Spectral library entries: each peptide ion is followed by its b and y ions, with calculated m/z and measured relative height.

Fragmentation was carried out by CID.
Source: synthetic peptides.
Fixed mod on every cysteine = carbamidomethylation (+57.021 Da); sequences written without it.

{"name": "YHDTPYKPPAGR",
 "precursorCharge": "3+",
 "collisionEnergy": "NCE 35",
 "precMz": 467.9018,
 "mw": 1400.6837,
 "mz_values": [497.283, 249.145, 551.288, 400.230, 301.130, 777.320, 905.415, 493.775, 619.817, 443.251, 517.204, 501.738, 416.156, 453.211, 389.164, 614.257, 614.293, 200.619, 303.178, 313.193, 625.378, 175.119, 788.441, 394.724, 585.783, 885.494, 232.140, 550.264, 307.632, 259.106, 986.542, 152.092, 151.068, 1002.468],
 "intensity_values": [100, 78, 55, 39, 36, 35, 19, 17, 15, 15, 11, 9, 8, 8, 7, 6, 6, 5, 4, 4, 4, 2, 1, 1, 1, 1, 1, 1, 1, 1, 1, 1, 1, 1],
 "ann": ["y5", "y5^2", "y10^2", "y4", "b2", "b6", "b7", "y9^2", "y11^2", "y8^2", "b4", "b8^2", "b3", "b7^2", "b6^2", "b5", "b11^2", "y4^2", "y3", "y6^2", "y6", "y1", "y7", "y7^2", "b10^2", "y8", "y2", "b9^2", "b5^2", "b4^2", "y9", "y3^2", "b2^2", "b8"]}

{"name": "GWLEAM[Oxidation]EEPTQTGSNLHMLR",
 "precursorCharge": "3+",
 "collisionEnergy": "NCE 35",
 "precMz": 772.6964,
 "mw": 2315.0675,
 "mz_values": [980.449, 915.927, 1036.991, 677.848, 880.409, 806.891, 742.370, 962.392, 244.108, 486.235, 833.350, 557.272, 704.307, 357.192, 1028.531, 669.386, 949.423, 514.769, 629.322, 464.245, 556.302, 1071.485, 578.798, 419.243, 870.461, 1354.690, 927.483, 1130.030, 288.203, 1014.943, 335.197, 435.734, 392.218, 1160.493, 783.429, 1389.599, 1288.551, 1059.445],
 "intensity_values": [100, 77, 46, 36, 31, 25, 22, 9, 8, 7, 6, 6, 5, 5, 4, 4, 3, 3, 2, 2, 2, 2, 2, 2, 2, 2, 2, 1, 1, 1, 1, 1, 1, 1, 1, 1, 1, 1],
 "ann": ["y17^2", "y16^2", "y18^2", "y12^2", "y15^2", "y14^2", "y13^2", "b8", "b2", "b4", "b7", "b5", "b6", "b3", "y9", "y5", "b17^2", "y9^2", "y11^2", "y8^2", "y4", "b19^2", "y10^2", "y3", "y7", "y12", "y8", "y19^2", "y2", "b18^2", "y5^2", "y7^2", "y6^2", "b10", "y6", "b12", "b11", "b9"]}

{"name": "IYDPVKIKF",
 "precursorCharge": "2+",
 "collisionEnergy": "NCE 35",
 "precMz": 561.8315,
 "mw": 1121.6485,
 "mz_values": [846.508, 731.481, 423.758, 392.182, 277.155, 479.292, 829.482, 415.245, 505.289, 957.577, 294.181, 366.244, 535.360, 1009.572, 166.086, 489.234, 407.265, 716.398, 588.303, 634.429, 268.184],
 "intensity_values": [100, 97, 65, 58, 39, 35, 29, 27, 23, 20, 16, 14, 10, 10, 9, 8, 7, 6, 4, 4, 3],
 "ann": ["y7", "y6", "y7^2", "b3", "b2", "b8^2", "b7", "b7^2", "y8^2", "b8", "y2", "y6^2", "y4", "y8", "y1", "b4", "y3", "b6", "b5", "y5", "y4^2"]}

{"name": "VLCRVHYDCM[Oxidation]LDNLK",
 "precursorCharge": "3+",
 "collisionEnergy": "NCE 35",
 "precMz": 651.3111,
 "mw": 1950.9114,
 "mz_values": [870.387, 522.258, 765.419, 789.847, 790.371, 846.868, 903.410, 383.213, 602.273, 602.351, 464.745, 1024.444, 909.417, 374.240, 594.257, 926.929, 628.360, 1187.507, 928.482, 675.791, 489.267, 455.212, 749.386, 529.292, 1043.509, 732.333, 375.197, 213.160, 260.197, 662.787, 712.321, 373.190, 512.726, 314.684, 245.137, 1324.566, 1203.540, 1578.686, 265.149, 1463.659, 1350.575, 1423.634],
 "intensity_values": [100, 71, 57, 55, 55, 52, 44, 43, 34, 34, 33, 30, 29, 28, 28, 24, 20, 18, 15, 14, 11, 9, 8, 8, 7, 6, 6, 4, 4, 4, 4, 3, 2, 1, 1, 1, 1, 1, 1, 1, 1, 1],
 "ann": ["y13^2", "b8^2", "b6", "b12^2", "y12^2", "b13^2", "b14^2", "b6^2", "b9^2", "y5", "b7^2", "y8", "y7", "y3", "y9^2", "y14^2", "b5", "y9", "b7", "b10^2", "y4", "y7^2", "y6", "b4", "b8", "b11^2", "y6^2", "b2", "y2", "y10^2", "y11^2", "b3", "y8^2", "b5^2", "y4^2", "y10", "b9", "b12", "b4^2", "b11", "b10", "y11"]}

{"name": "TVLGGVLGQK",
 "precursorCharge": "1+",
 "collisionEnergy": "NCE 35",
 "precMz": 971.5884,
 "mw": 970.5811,
 "mz_values": [771.472, 658.388, 445.277, 601.367, 332.193, 527.319, 825.483, 640.403, 544.345, 428.250, 697.424, 870.541, 314.207, 371.229, 275.171],
 "intensity_values": [100, 77, 66, 23, 22, 18, 17, 17, 13, 8, 7, 4, 1, 1, 1],
 "ann": ["y8", "y7", "y4", "y6", "y3", "b6", "b9", "b7", "y5", "b5", "b8", "y9", "b3", "b4", "y2"]}

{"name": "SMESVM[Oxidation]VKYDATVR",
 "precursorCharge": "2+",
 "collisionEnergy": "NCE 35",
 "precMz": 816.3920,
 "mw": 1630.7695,
 "mz_values": [724.362, 852.457, 446.272, 951.526, 1186.512, 642.834, 780.327, 707.356, 1098.561, 561.299, 599.318, 1071.485, 375.235, 681.258, 549.784, 534.223, 908.422, 1197.630, 1284.662, 348.122, 1457.665, 729.336, 1257.549, 274.187, 1413.704, 435.154, 1358.597, 679.802, 629.278, 476.267, 536.246, 1544.745],
 "intensity_values": [100, 80, 54, 48, 47, 46, 34, 27, 26, 24, 19, 14, 11, 10, 10, 10, 8, 7, 6, 6, 6, 6, 6, 4, 4, 3, 3, 3, 3, 2, 1, 1],
 "ann": ["y6", "y7", "y4", "y8", "b10", "y11^2", "b7", "y12^2", "y9", "y5", "y10^2", "b9", "y3", "b6", "y9^2", "b5", "b8", "y10", "y11", "b3", "b13", "b13^2", "b11", "y2", "y12", "b4", "b12", "b12^2", "b11^2", "y8^2", "b9^2", "y13"]}

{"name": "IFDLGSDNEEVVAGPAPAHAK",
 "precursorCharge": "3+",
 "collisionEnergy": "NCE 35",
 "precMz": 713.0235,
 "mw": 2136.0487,
 "mz_values": [938.955, 824.900, 881.442, 748.351, 748.410, 796.389, 691.389, 376.187, 1012.490, 695.360, 819.447, 1219.548, 261.160, 752.873, 489.271, 523.299, 346.198, 1120.479, 374.709, 546.292, 410.227, 918.516, 459.761, 1446.675, 633.324, 960.460, 1318.616, 594.336, 262.153, 1017.584, 638.338, 1389.653, 1389.712, 355.209, 991.437, 426.246, 573.817, 509.296, 862.394, 1146.627, 297.672, 218.150, 1275.669, 1648.792],
 "intensity_values": [100, 59, 21, 15, 15, 15, 14, 12, 11, 9, 7, 7, 5, 5, 5, 4, 4, 3, 3, 3, 2, 2, 2, 1, 1, 1, 1, 1, 1, 1, 1, 1, 1, 1, 1, 1, 1, 1, 1, 1, 1, 1, 1, 1],
 "ann": ["y19^2", "y17^2", "y18^2", "b7", "y8", "y16^2", "y7", "b3", "y20^2", "y14^2", "y9", "b11", "b2", "y15^2", "b4", "y5", "y7^2", "b10", "y8^2", "b5", "y9^2", "y10", "y10^2", "b14", "b6", "b19^2", "b12", "y6", "y5^2", "y11", "y13^2", "b13", "y14", "y3", "b9", "y4", "y12^2", "y11^2", "b8", "y12", "y6^2", "y2", "y13", "y17"]}

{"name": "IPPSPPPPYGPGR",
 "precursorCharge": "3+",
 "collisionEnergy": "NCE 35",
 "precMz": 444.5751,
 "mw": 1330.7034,
 "mz_values": [420.722, 492.282, 646.331, 549.278, 386.215, 372.195, 329.193, 743.383, 211.144, 323.669, 561.291, 175.119, 395.229, 589.334, 232.140, 193.611, 686.387, 165.100, 275.143, 840.436, 308.197, 946.503, 1003.525, 783.440],
 "intensity_values": [100, 40, 34, 13, 13, 11, 8, 8, 4, 4, 3, 2, 2, 2, 2, 2, 1, 1, 1, 1, 1, 1, 1, 1],
 "ann": ["y8^2", "b5", "y6", "y5", "y4", "y7^2", "y3", "y7", "b2", "y6^2", "y11^2", "y1", "b4", "b6", "y2", "y4^2", "b7", "y3^2", "y5^2", "y8", "b3", "b9", "b10", "b8"]}

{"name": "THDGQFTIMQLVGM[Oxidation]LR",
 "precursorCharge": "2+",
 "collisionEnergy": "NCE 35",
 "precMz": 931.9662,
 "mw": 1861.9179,
 "mz_values": [900.421, 963.511, 1177.643, 1371.673, 1624.819, 1324.712, 1509.792, 492.260, 1076.595, 686.289, 686.340, 832.471, 1272.604, 1031.462, 787.337, 881.442, 1159.520, 704.412, 591.328, 539.221, 354.141, 788.368, 1688.813, 844.910, 1452.770, 1575.729, 1428.694, 411.162, 435.238, 812.913, 288.203, 714.851, 662.859, 538.801, 755.399, 516.234, 580.264, 589.325, 450.714, 482.259],
 "intensity_values": [100, 48, 36, 35, 32, 29, 26, 25, 22, 21, 21, 20, 19, 17, 16, 16, 16, 15, 14, 12, 7, 6, 6, 5, 5, 5, 4, 3, 3, 2, 2, 2, 1, 1, 1, 1, 1, 1, 1, 1],
 "ann": ["b8", "y8", "y10", "b12", "y14", "y11", "y13", "y4", "y9", "b6", "b12^2", "y7", "b11", "b9", "b7", "y15^2", "b10", "y6", "y5", "b5", "b3", "b14^2", "b15", "b15^2", "y12", "b14", "b13", "b4", "y3", "y14^2", "y2", "b13^2", "y11^2", "y9^2", "y13^2", "b9^2", "b10^2", "y10^2", "b8^2", "y8^2"]}

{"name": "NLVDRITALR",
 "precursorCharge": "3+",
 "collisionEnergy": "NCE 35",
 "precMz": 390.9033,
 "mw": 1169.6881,
 "mz_values": [472.288, 422.754, 228.134, 327.203, 359.240, 460.288, 528.830, 230.648, 288.203, 406.735, 299.669, 598.331, 442.230, 442.253, 573.372, 711.415, 287.190, 498.795, 180.124, 812.462],
 "intensity_values": [100, 92, 55, 14, 13, 10, 10, 3, 3, 2, 2, 1, 1, 1, 1, 1, 1, 1, 1, 1],
 "ann": ["y8^2", "y7^2", "b2", "b3", "y3", "y4", "y9^2", "y4^2", "y2", "b7^2", "b5^2", "b5", "b4", "b8^2", "y5", "b6", "y5^2", "b9^2", "y3^2", "b7"]}